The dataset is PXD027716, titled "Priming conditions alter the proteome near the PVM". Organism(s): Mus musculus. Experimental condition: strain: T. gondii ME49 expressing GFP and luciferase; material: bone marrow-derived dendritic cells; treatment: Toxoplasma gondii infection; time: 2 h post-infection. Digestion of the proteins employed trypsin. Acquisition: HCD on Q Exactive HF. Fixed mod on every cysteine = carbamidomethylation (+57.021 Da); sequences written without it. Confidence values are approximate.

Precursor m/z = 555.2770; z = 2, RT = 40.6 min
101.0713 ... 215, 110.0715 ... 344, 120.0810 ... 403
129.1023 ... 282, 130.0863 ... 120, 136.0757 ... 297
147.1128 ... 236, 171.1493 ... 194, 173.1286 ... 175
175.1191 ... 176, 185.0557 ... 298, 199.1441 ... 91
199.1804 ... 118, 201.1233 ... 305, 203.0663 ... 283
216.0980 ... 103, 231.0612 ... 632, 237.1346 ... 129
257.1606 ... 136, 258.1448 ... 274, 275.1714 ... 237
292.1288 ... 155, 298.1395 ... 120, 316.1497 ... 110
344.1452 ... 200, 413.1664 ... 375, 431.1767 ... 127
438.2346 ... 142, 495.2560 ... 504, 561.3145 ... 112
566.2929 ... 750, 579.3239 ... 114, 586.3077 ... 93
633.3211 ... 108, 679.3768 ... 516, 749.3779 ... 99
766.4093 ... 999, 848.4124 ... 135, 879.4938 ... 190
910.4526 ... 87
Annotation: immonium Q 101.0713, y1-H2O 129.1023, y1-NH3 130.0863, immonium Y 136.0757, y1 147.1128, internal LS-CO 173.1286, internal LS 201.1233, a2 203.0663, b2 231.0612, y2-H2O 257.1606, y2-NH3 258.1448, y2 275.1714, internal YQ 292.1288, a3 316.1497, b3 344.1452, b4-H2O 413.1664, b4 431.1767, y3 438.2346, y4 495.2560, y5 566.2929, y6 679.3768, y7-NH3 749.3779, y7 766.4093, y8 879.4938
Rank 1: DDLSLAGYQK, 0.99
Calculated monoisotopic mass: 1108.5401 Da
Precursor error: -0.5 ppm
Bonds covered: 8 of 9
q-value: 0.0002
Source protein: Twinfilin-2 (Twf2, Q9Z0P5)
Residues: 127-136
Protein's organism: Mus musculus
Order not fixed by the main ion series: none